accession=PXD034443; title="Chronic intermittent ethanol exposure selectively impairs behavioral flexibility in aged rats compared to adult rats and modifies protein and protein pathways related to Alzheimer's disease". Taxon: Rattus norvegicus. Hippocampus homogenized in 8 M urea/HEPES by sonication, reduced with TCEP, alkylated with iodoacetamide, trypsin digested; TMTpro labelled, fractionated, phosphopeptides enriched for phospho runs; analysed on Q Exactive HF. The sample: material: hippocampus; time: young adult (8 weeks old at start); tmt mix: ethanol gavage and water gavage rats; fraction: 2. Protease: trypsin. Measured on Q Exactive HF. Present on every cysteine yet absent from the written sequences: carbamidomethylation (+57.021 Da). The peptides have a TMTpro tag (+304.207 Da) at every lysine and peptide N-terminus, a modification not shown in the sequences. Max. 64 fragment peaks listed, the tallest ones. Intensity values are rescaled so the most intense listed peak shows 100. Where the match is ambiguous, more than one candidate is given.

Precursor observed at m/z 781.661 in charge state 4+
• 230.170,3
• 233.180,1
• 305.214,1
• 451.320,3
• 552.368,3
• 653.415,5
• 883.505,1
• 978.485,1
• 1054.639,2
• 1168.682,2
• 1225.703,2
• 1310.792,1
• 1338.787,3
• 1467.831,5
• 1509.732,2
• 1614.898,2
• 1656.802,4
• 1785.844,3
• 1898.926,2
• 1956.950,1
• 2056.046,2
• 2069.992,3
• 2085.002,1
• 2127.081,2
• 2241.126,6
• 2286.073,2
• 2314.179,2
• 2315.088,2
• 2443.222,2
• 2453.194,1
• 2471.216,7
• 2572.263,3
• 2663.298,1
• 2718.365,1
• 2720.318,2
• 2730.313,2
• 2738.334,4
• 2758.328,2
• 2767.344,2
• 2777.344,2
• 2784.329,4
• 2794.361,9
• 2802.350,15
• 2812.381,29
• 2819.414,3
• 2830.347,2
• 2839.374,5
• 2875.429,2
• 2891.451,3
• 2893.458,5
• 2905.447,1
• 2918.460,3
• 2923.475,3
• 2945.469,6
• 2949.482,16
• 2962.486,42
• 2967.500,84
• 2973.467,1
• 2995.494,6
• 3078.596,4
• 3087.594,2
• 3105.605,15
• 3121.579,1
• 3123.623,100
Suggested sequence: unassigned